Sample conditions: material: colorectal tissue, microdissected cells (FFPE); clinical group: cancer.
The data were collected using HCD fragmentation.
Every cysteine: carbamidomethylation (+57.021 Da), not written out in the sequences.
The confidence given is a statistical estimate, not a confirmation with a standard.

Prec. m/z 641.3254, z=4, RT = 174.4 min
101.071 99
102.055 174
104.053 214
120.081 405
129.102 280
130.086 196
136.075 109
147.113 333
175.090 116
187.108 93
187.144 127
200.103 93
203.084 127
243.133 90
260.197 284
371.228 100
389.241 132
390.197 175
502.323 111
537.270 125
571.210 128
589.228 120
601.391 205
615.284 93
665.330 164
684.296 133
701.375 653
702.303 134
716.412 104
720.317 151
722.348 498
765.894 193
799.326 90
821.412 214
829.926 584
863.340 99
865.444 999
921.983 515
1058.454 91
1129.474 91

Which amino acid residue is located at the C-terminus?
Lysine, symbol K.

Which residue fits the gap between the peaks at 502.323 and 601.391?
The gap amounts to 99.068; the matching residue is valine (V) at residue mass 99.068.

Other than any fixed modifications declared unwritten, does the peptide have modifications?
No reportable modification.

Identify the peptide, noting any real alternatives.
MASESTLLAQEPREMTADVIELK
Confidence: 99%

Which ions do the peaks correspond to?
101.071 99 imm. Q
102.055 174 imm. E
104.053 214 imm. M
120.081 405 ?
129.102 280 y1-H2O
130.086 196 y1-NH3
136.075 109 ?
147.113 333 y1
175.090 116 a2
187.108 93 ?
187.144 127 ?
200.103 93 int(AQ)
203.084 127 b2
243.133 90 int(IE)
260.197 284 y2
371.228 100 y3-H2O
389.241 132 y3
390.197 175 ?
502.323 111 y4
537.270 125 ?
571.210 128 ?
589.228 120 b6-H2O
601.391 205 y5
615.284 93 ?
665.330 164 ?
684.296 133 ?
701.375 653 y12²⁺
702.303 134 b7-H2O
716.412 104 y6
720.317 151 b7
722.348 498 ?
765.894 193 y13²⁺
799.326 90 ?
821.412 214 y14-NH3²⁺
829.926 584 y14²⁺
863.340 99 ?
865.444 999 y15²⁺
921.983 515 y16²⁺
1058.454 91 ?
1129.474 91 ?

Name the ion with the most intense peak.
m/z 865.444 = y15²⁺; the last 15 residues (AQEPREMTADVIELK), charge 2+.

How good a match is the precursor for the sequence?
With a calculated m/z of 641.3252, the error comes to +0.3 ppm.

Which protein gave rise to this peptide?
Isoleucine--tRNA ligase, mitochondrial (IARS2, Q9NSE4), residues 935 to 957.

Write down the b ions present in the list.
b2 and b7.